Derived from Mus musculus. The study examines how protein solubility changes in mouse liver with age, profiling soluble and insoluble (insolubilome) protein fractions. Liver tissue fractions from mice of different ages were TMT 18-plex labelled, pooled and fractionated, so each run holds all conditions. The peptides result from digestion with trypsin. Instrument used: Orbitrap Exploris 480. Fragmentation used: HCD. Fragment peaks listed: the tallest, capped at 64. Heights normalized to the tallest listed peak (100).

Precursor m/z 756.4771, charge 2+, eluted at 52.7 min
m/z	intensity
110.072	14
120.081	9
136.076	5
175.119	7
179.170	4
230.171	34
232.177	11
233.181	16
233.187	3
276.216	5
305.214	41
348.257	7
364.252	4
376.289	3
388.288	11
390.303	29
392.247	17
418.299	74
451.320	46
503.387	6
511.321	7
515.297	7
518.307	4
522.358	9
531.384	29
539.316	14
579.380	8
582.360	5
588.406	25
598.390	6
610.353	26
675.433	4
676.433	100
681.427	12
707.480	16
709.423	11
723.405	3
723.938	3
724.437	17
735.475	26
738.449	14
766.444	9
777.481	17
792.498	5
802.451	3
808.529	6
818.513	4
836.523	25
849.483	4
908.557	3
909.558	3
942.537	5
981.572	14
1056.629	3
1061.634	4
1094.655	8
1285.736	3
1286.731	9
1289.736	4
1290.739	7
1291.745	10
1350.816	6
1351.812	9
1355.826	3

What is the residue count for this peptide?
9 residues long.

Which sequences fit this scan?
- [TMTpro]-LIGFTPGAK[TMTpro] - almost certain

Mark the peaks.
y1 451.320; y2 522.358; y3 579.380; y4 676.433; y5 777.481; y7 981.572; y8 1094.655; b1 418.299; b2 531.384; b3 588.406; b4 735.475; b5 836.523; b8 1061.634; y8-NH3²⁺ 539.316; b5-H2O 818.513; a1 390.303; a2 503.387; a4 707.480; a5 808.529; imm F 120.081; intact tag 305.214
Probable co-eluting peptide: [TMTpro]-SFAVGM[Oxidation]FK[TMTpro], charge 2, m/z 755.93; its peaks: y2 598.390; b3 610.353; b4 709.423; b5 766.444; y4 802.451